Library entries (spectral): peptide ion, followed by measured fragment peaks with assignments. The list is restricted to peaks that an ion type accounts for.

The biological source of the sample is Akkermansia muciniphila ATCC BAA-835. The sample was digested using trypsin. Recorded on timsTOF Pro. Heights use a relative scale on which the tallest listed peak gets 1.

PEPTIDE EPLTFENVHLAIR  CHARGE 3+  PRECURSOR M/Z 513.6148
<peaks>
209.0923/0.026 "b2-H2O",
221.1275/0.035 "TF-CO internal",
249.1246/0.081 "TF internal",
251.1510/0.035 "HL internal",
288.2024/0.023 "y2",
305.1965/0.073 "y5(2+)",
359.2403/0.153 "y3",
378.1644/0.023 "TFE internal",
391.1615/0.061 "FEN internal",
423.2235/0.115 "b4-H2O",
438.2483/0.029 "y11(3+)",
467.2681/0.092 "y8-H2O(2+)",
467.7502/0.042 "y8-NH3(2+)",
472.3226/0.326 "y4",
490.2253/0.026 "FENV internal",
541.2961/0.033 "y9-NH3(2+)",
570.2884/0.023 "b5-H2O",
591.3215/0.051 "y10-H2O(2+)",
609.3805/0.474 "y5",
647.8684/0.024 "y11-H2O(2+)",
648.3568/0.071 "y11-NH3(2+)",
656.8668/0.257 "y11(2+)",
708.4527/0.164 "y6",
822.4958/0.082 "y7",
912.4491/0.020 "b8-H2O",
933.5123/0.047 "y8-H2O",
934.5229/0.122 "y8-NH3",
951.5341/0.444 "y8",
1098.6025/0.965 "y9",
1182.6401/0.168 "y10-NH3",
1199.6508/1.000 "y10",
1409.7992/0.098 "y12"
</peaks>
Match confidence: 99%

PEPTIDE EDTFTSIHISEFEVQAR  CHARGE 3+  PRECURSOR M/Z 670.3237
<peaks>
217.0814/0.041 "a2",
245.0764/0.068 "b2",
318.1334/0.019 "a3",
328.1117/0.017 "b3-H2O",
338.1828/0.048 "SIH internal",
364.2328/0.022 "IHI internal",
374.2181/0.056 "y3",
375.2046/0.020 "y6(2+)",
430.7174/0.017 "y7-H2O(2+)",
439.2256/0.044 "TSIH internal",
457.2011/0.020 "b8-H2O(2+)",
473.2791/0.145 "y4",
475.1776/0.059 "b4-H2O",
576.2256/0.085 "b5-H2O",
602.3210/0.133 "y5",
608.3062/0.149 "y10(2+)",
663.2689/0.021 "b6-H2O",
664.6529/0.038 "precursor-NH3(3+)",
695.3148/0.022 "b12-H2O(2+)",
878.4401/0.030 "y7",
913.4037/0.023 "b8-H2O",
965.4675/0.220 "y8",
1078.5444/0.040 "y9",
1328.6897/0.088 "y11",
1397.7059/0.038 "y12-H2O",
1415.7228/0.478 "y12",
1516.7701/1.000 "y13",
1645.8372/0.034 "y14-H2O",
1663.8416/0.353 "y14",
1746.8851/0.028 "y15-H2O",
1764.8883/0.307 "y15",
1861.8754/0.037 "y16-H2O",
1879.9196/0.064 "y16"
</peaks>
Match confidence: 99%

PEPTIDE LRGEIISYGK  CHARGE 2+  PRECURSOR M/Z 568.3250
<peaks>
367.1964/0.023 "y3",
454.2281/0.024 "y4",
456.2560/0.010 "b4",
654.4230/0.023 "a6",
682.4183/0.036 "b6",
751.4420/0.019 "b7-H2O",
769.4531/0.058 "b7",
904.5199/0.031 "a8",
932.5161/0.027 "b8",
989.5323/0.011 "b9",
1135.6417/1.000 "precursor"
</peaks>
Match confidence: 99%

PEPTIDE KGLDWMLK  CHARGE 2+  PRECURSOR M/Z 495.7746
<peaks>
260.1960/0.073 "y2",
286.1374/0.017 "GLD internal",
299.2097/0.022 "b3",
391.2367/0.054 "y3",
396.2243/0.016 "b4-H2O",
397.2055/0.033 "b4-NH3",
414.2339/0.059 "b4",
433.1548/0.036 "DWM internal",
486.7610/0.127 "precursor-H2O(2+)",
572.3129/0.038 "a5",
577.3157/0.130 "y4",
583.2885/0.057 "b5-NH3",
600.3112/0.083 "b5",
692.3384/0.082 "y5",
703.3547/0.052 "a6",
713.3445/0.011 "b6-H2O",
714.3249/0.076 "b6-NH3",
731.3508/0.224 "b6",
805.4240/0.064 "y6",
816.4396/0.032 "a7",
827.4102/0.031 "b7-NH3",
844.4319/0.089 "b7",
862.4443/0.337 "y7",
990.5404/1.000 "precursor"
</peaks>
Match confidence: 99%

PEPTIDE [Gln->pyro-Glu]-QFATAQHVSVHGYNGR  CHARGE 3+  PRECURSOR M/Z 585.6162
<peaks>
329.1573/0.014 "y3-NH3",
330.1437/0.063 "b3",
413.1809/0.055 "b4-H2O",
431.1912/0.041 "b4",
436.2074/0.018 "y8-H2O(2+)",
438.2086/0.014 "TAQH internal",
445.2169/0.039 "y8(2+)",
475.9031/0.053 "y13(3+)",
484.2147/0.073 "b5-H2O",
502.2280/0.016 "b5",
509.2410/0.067 "y4",
566.2636/0.317 "y5",
579.6085/0.049 "precursor-H2O(3+)",
630.2900/0.016 "b6",
703.3271/0.245 "y6",
704.8375/0.015 "y13-NH3(2+)",
740.3616/0.028 "y14-NH3(2+)",
767.3454/0.038 "b7",
802.3952/0.075 "y7",
889.4265/0.078 "y8",
953.4493/0.039 "b9",
988.4898/0.133 "y9",
1052.5123/0.012 "b10",
1125.5492/0.278 "y10",
1235.5841/0.192 "y11-H2O",
1253.6067/0.138 "y11",
1307.6162/0.028 "y12-NH3",
1324.6447/0.258 "y12",
1425.6959/0.162 "y13",
1496.7281/0.192 "y14",
1643.8033/0.018 "y15",
1754.8324/1.000 "precursor"
</peaks>
Match confidence: 99%